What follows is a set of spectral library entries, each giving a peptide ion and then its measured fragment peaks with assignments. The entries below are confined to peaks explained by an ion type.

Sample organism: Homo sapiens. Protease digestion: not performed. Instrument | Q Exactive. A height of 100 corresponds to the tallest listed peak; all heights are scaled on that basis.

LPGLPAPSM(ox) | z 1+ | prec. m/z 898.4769
166.05   3% [y1]
268.17   9% [b3]
282.18   3% [int. LPA]
286.14   5% [y3-CH4SO]
332.13   3% [y3-H2O]
350.14   55% [y3]
353.18   5% [int. PAPS]
353.25   9% [a4]
381.25   9% [b4]
436.26   9% [int. PGLPA]
454.23   15% [y5-CH4SO]
518.23   100% [y5]
521.35   13% [a6]
549.34   49% [b6]
624.34   4% [y7-CH4SO]
631.31   4% [y6]
688.33   6% [y7]
721.39   3% [y8-CH4SO]
733.43   3% [b8]
785.38   21% [y8]
834.47   81% [prec-CH4SO]
880.46   6% [prec-H2O]
Posterior probability: 99%

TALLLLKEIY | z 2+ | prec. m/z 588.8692
136.08   83% [imm(Y)]
145.10   44% [a2]
173.09   100% [b2]
182.08   91% [y1]
286.18   59% [b3]
399.26   23% [b4]
512.35   20% [b5]
665.39   29% [y5]
778.47   27% [y6]
882.58   65% [b8]
891.56   22% [y7]
995.64   18% [b9]
Posterior probability: 99%

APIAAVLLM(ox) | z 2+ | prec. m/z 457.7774
141.10   10% [a2]
166.05   100% [y1]
169.10   11% [b2]
183.15   12% [int. PI-CO]
211.14   8% [int. PI]
213.16   3% [int. VL]
215.14   9% [y2-CH4SO]
242.15   8% [int. AAV]
256.17   3% [int. IAA]
279.14   38% [y2]
282.18   23% [b3]
284.20   6% [int. AVL]
325.22   6% [a4]
328.22   3% [y3-CH4SO]
353.22   35% [b4]
355.23   15% [int. IAAV]
392.22   4% [y3]
396.26   5% [a5]
397.28   2% [int. AVLL]
424.25   25% [b5]
452.29   25% [int. PIAAV]
495.33   16% [a6]
523.32   48% [b6]
565.37   24% [int. PIAAVL]
569.37   11% [y6-CH4SO]
608.42   7% [a7]
636.41   19% [b7]
682.45   8% [y7-CH4SO]
779.50   9% [y8-CH4SO]
Posterior probability: 98%

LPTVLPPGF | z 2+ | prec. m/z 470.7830
120.08   100% [imm(F)]
166.09   70% [y1]
183.15   13% [a2]
211.14   25% [b2]
252.13   9% [int. PPG]
280.17   13% [int. PTV-H2O]
294.18   7% [b3-H2O]
298.18   17% [int. PTV]
320.16   32% [y3]
365.22   8% [int. LPPG]
383.26   14% [a4]
393.25   14% [b4-H2O]
411.26   45% [b4]
417.21   72% [y4]
496.35   19% [a5]
508.31   10% [int. PTVLP]
524.34   54% [b5]
621.39   12% [b6]
775.47   8% [b8]
Posterior probability: 99%

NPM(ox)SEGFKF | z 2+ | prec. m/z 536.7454
166.09   41% [y1]
184.11   10% [a2]
195.08   15% [b2-NH3]
212.10   11% [b2]
245.10   22% [int. PM(ox)]
276.17   13% [y2-H2O]
277.15   8% [y2-NH3]
294.18   48% [y2]
295.14   6% [b3-CH4SO]
341.13   6% [b3-H2O]
342.11   7% [b3-NH3]
359.14   9% [b3]
441.25   6% [y3]
461.17   9% [int. PM(ox)SE]
498.27   45% [y4]
609.30   6% [y5-H2O]
627.31   14% [y5]
632.23   16% [b6]
665.26   24% [int. PM(ox)SEGF]
696.33   10% [y6-H2O]
714.34   72% [y6]
797.38   30% [y7-CH4SO]
861.38   39% [y7]
894.44   29% [y8-CH4SO]
958.43   100% [y8]
Posterior probability: 99%

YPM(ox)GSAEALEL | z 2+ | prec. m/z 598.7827
132.10   27% [y1]
136.08   27% [imm(Y)]
157.13   3% [int. AL-CO]
185.13   4% [int. AL]
233.13   4% [a2]
243.13   83% [y2-H2O]
245.10   7% [int. PM(ox)]
261.14   4% [y2]
302.12   5% [int. PM(ox)G]
389.15   7% [int. PM(ox)GS]
460.19   5% [int. PM(ox)GSA]
465.18   3% [b4]
589.23   16% [int. PM(ox)GSAE]
605.24   4% [b6-H2O]
623.25   8% [b6]
688.29   3% [b7-CH4SO]
724.30   4% [a7]
734.28   8% [b7-H2O]
752.29   38% [b7]
759.33   15% [b8-CH4SO]
795.34   17% [a8]
805.32   15% [b8-H2O]
823.33   100% [b8]
872.41   11% [b9-CH4SO]
908.42   11% [a9]
918.40   7% [b9-H2O]
936.41   30% [b9]
1001.46   3% [b10-CH4SO]
1065.45   9% [b10]
Posterior probability: 98%